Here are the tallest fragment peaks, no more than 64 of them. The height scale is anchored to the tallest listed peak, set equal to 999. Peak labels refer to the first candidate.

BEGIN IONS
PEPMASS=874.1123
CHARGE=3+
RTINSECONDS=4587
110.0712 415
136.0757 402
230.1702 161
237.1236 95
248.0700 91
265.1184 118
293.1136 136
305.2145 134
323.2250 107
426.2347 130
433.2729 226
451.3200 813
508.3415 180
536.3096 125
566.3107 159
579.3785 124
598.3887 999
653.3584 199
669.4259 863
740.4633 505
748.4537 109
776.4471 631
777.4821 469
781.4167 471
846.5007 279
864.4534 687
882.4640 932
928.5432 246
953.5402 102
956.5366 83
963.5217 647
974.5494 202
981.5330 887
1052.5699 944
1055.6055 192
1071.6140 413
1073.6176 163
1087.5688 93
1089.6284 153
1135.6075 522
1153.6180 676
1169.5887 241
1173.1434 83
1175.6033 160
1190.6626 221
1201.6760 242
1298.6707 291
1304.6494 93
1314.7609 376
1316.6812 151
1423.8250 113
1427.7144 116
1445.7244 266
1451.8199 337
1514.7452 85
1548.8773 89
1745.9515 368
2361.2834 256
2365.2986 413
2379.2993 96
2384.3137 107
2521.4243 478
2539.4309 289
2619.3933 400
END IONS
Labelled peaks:
y1: 451.3200
y2: 598.3887
y3: 669.4259
y4: 740.4633
y6: 928.5432
y8: 1175.6033
y9: 1304.6494
b1: 433.2729
b3: 653.3584
b4: 781.4167
b5: 882.4640
b6: 981.5330
b7: 1052.5699
b8: 1153.6180
b9: 1316.6812
b10: 1445.7244
b5-H2O: 864.4534
b6-H2O: 963.5217
b8-H2O: 1135.6075
b9-H2O: 1298.6707
b10-H2O: 1427.7144
b11-H2O: 1514.7452
a6: 953.5402
TY-CO internal: 237.1236
SC[Carbamidomethyl] internal: 248.0700
TY internal: 265.1184
YE internal: 293.1136
imm. Y: 136.0757
whole tag: 305.2145
Ranked matches:
#1 [TMTpro]-QYGQTVATYESC[Carbamidomethyl]STAAFK[TMTpro] | high, 99%
Modifications: a TMTpro tag on the N-terminus, carbamidomethylation on C12 and a TMTpro tag on K18; Chemical formula: C103[13C]14H180N24[15N]4O37S; Calculated mass: 2619.3136 Da; Precursor mass error: +0.6 ppm; Bond coverage: 14 of 17; Protein match: Carnitine O-palmitoyltransferase 2, mitochondrial (Cpt2, P18886); Location: 478-495

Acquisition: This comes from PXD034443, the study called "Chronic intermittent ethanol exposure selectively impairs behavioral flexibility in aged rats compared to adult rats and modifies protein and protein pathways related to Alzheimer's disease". The sample analysed here came from Rattus norvegicus. Sample conditions: material: hippocampus; time: young adult (8 weeks old at start); tmt mix: ethanol gavage and water gavage rats; fraction: 3. Enzymatic digestion was performed using trypsin. Measured on Q Exactive HF.